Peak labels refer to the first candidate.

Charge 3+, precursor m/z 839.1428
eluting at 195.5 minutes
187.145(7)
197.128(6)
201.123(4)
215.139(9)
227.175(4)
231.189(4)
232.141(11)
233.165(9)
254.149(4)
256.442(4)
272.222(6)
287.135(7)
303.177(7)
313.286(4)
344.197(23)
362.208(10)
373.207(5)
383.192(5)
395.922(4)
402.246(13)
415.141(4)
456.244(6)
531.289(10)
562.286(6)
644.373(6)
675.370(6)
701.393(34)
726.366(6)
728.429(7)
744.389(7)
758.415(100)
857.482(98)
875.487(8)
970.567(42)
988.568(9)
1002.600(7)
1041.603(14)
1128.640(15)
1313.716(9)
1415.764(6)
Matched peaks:
* 232.141 = y2 +GR
* 303.177 = y3 +A
* 402.246 = y4 +V
* 531.289 = y5 +E
* 644.373 = y6 +L
* 701.393 = y7 +G
* 758.415 = y8 +G
* 857.482 = y9 +V
* 970.567 = y10 +I
* 1041.603 = y11 +A
* 1128.640 = y12 +S
* 1313.716 = y14 +GQ
* 215.139 = b2 +LT
* 362.208 = b3 +F
* 675.370 = b6 +LAE
* 875.487 = b8 +SL
* 988.568 = b9 +L
* 197.128 = b2-H2O
* 344.197 = b3-H2O
* 744.389 = b7-H2O
* 187.145 = a2
* 201.123 = int(SL)
* 227.175 = int(LL)
* 287.135 = int(TGQ)
Best hit: LTFLAESLLLTGQSAIVGGLEVAGR
Certainty: almost certain
PTMs: none; Calculated mass: 2514.4057 Da; Mass error: +0.3 ppm; Share of listed intensity explained: 84%; Bond coverage: 17 of 24

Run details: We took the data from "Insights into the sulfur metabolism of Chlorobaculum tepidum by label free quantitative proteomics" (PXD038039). This one is from Chlorobaculum tepidum TLS. Proteolysis was carried out with trypsin. How were the ions fragmented? By HCD.